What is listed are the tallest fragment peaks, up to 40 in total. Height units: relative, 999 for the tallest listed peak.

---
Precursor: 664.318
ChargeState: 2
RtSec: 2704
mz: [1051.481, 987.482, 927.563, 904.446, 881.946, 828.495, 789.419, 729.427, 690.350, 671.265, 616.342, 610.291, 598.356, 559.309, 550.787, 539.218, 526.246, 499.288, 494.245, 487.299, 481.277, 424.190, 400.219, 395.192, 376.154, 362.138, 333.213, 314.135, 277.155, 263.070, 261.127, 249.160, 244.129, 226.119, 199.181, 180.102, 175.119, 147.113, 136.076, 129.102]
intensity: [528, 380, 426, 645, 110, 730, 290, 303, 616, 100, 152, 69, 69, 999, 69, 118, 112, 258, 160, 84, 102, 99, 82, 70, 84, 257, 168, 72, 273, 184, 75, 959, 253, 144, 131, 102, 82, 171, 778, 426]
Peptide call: YLM[+15.9949]DVMPESVK
Probability correct: 99%
Monoisotopic mass: 1326.6200 Da | Share of listed intensity explained: 69% | Bond coverage: 7 of 10 | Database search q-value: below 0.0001 | Species: Sulfurospirillum multivorans
Fragment matches: y1-H2O at 129.102, immonium Y at 136.076, y1 at 147.113, a2 at 249.160, int(LM[+15.9949]) at 261.127, int(M[+15.9949]D) at 263.070, b2 at 277.155, int(PES) at 314.135, y3 at 333.213, int(M[+15.9949]DV) at 362.138, int(LM[+15.9949]D) at 376.154, b3 at 424.190, y9-CH4SO(2+) at 494.245, y9(2+) at 526.246, b4 at 539.218, y5 at 559.309, y6 at 690.350, y7 at 789.419, y8 at 904.446, y9-CH4SO at 987.482, y9 at 1051.481
Likely also present: GVDKVVLEQALR (2+), giving y1 at 175.119, b4 at 400.219, y4 at 487.299, b5 at 499.288, b6 at 598.356, y5 at 616.342, y6 at 729.427, y7 at 828.495, y8 at 927.563

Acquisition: Species listed for the study: Sulfurospirillum multivorans and Sulfurospirillum cavolei NBRC 109482. Conditions of this sample: material: cells; extract: crude extract, short SDS gel cleanup. Proteins were cut into peptides with trypsin. MS instrument: Orbitrap Fusion | fragmentation: HCD.